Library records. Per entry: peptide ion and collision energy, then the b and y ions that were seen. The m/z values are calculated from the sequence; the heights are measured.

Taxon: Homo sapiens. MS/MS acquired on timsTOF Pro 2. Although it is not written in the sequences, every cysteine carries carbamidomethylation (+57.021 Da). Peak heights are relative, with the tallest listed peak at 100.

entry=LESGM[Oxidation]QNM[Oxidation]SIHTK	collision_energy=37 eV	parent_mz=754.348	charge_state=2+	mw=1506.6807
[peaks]
248.160 = 100 = y2
1260.535 = 99 = b11
385.219 = 82 = y3
1361.582 = 76 = b12
776.324 = 67 = b7
534.223 = 65 = b5
846.414 = 60 = y7
732.371 = 47 = y6
1178.529 = 45 = y10
585.336 = 44 = y5
1123.476 = 37 = b10
498.303 = 29 = y4
974.472 = 17 = y8
1265.561 = 15 = y11
//

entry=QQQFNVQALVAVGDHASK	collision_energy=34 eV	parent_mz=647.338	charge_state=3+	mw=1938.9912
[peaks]
784.395 = 100 = y8
614.289 = 50 = y6
883.463 = 44 = y9
704.881 = 30 = y14²⁺
442.235 = 26 = y9²⁺
357.182 = 25 = y7²⁺
1067.584 = 25 = y11
598.325 = 24 = y12²⁺
713.358 = 23 = y7
257.124 = 20 = b2
498.777 = 19 = y10²⁺
305.182 = 17 = y3
646.294 = 17 = b5
745.363 = 17 = b6
873.421 = 17 = b7
996.547 = 15 = y10
442.241 = 15 = y4
778.415 = 15 = y15²⁺
944.458 = 14 = b8
534.296 = 14 = y11²⁺
842.444 = 14 = y16²⁺
557.268 = 13 = y5
1057.542 = 12 = b9
1195.643 = 12 = y12
392.701 = 11 = y8²⁺
1156.611 = 10 = b10
532.251 = 8 = b4
//

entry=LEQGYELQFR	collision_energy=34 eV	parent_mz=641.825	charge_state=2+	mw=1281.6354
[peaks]
450.246 = 100 = y3
563.330 = 80 = y4
912.457 = 77 = y7
1040.516 = 59 = y8
322.187 = 50 = y2
961.463 = 39 = b8
//

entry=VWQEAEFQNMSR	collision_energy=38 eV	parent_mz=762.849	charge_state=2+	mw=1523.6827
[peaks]
414.214 = 100 = b3
782.361 = 75 = y6
982.441 = 50 = y8
1263.546 = 46 = b10
1239.542 = 45 = y10
911.404 = 38 = y7
1111.484 = 33 = y9
1132.506 = 28 = b9
1018.463 = 12 = b8
//

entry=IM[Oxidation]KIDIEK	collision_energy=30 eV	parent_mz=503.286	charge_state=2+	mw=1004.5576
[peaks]
504.266 = 100 = y4
617.333 = 88 = b5
617.350 = 75 = y5
745.445 = 60 = y6
859.459 = 59 = b7
892.481 = 52 = y7
//

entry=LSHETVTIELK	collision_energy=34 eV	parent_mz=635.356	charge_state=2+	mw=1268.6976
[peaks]
803.487 = 100 = y7
1010.515 = 99 = b9
702.440 = 73 = y6
667.341 = 63 = b6
568.273 = 61 = b5
932.530 = 61 = y8
603.371 = 55 = y5
1069.589 = 49 = y9
338.182 = 46 = b3
467.225 = 45 = b4
502.324 = 38 = y4
389.239 = 37 = y3
1123.599 = 35 = b10
768.389 = 32 = b7
1156.621 = 29 = y10
881.473 = 13 = b8
260.197 = 10 = y2
//

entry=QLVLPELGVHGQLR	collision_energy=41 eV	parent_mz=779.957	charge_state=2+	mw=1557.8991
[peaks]
766.432 = 100 = y7
610.342 = 87 = y5
1008.559 = 86 = y9
341.218 = 84 = b3
1218.695 = 76 = y11
473.283 = 69 = y4
709.410 = 66 = y6
1105.611 = 50 = y10
//

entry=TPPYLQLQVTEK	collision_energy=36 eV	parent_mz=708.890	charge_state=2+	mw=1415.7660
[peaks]
717.414 = 100 = y6
604.330 = 99 = y5
459.224 = 94 = b4
1121.620 = 91 = y9
476.271 = 79 = y4
377.203 = 71 = y3
1040.578 = 57 = b9
1218.673 = 56 = y10
958.557 = 46 = y8
845.473 = 37 = y7
700.366 = 34 = b6
//